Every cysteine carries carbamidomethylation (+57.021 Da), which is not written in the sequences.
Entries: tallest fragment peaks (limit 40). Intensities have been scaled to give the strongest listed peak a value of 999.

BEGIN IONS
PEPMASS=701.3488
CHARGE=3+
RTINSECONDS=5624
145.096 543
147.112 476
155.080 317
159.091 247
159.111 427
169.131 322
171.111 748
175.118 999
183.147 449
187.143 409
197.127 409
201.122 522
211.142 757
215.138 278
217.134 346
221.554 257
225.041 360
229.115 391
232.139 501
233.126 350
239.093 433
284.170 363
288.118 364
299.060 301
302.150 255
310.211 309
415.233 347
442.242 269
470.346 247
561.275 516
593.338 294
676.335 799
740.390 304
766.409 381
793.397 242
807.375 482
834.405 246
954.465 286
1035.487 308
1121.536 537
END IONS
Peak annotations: 147.112 [y1 +K], 284.170 [y2 +H], 442.242 [y4 +SA], 676.335 [y6 +SF], 807.375 [y7 +M], 1035.487 [y9 +DL], 211.142 [b2 +IP], 310.211 [b3 +V], 766.409 [b7], 954.465 [b9 +MG], 183.147 [a2], 302.150 [int MGI]
Hits: {"IPVNVQDMGIDLMSFSAHK": "high"}
Modified residues: none
Elemental formula: C92H148N24O28S2
Bond coverage: 10 of 18
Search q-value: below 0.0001
Source protein: Cysteine desulfurase IscS (iscS, A0A0K2GIC1)
Neutral mass: 2101.025 Da
Residues the ladder does not order: I1-P2, N4-D7, M8-G9, D11-L12, S14-F15, S16-A17

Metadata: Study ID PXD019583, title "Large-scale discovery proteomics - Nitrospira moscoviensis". Derived from Nitrospira moscoviensis. Sample details: run type: fraction series; strain: M-1; genome: NZ_CP011801.1; material: cells; medium: NOB mineral salts medium with nitrite; setting: membrane bioreactor, steady state; extract: soluble protein fraction, high pH reversed-phase fractionated; fraction: high pH fraction 6. Proteolysis: trypsin. Mass spectrometer: Q Exactive.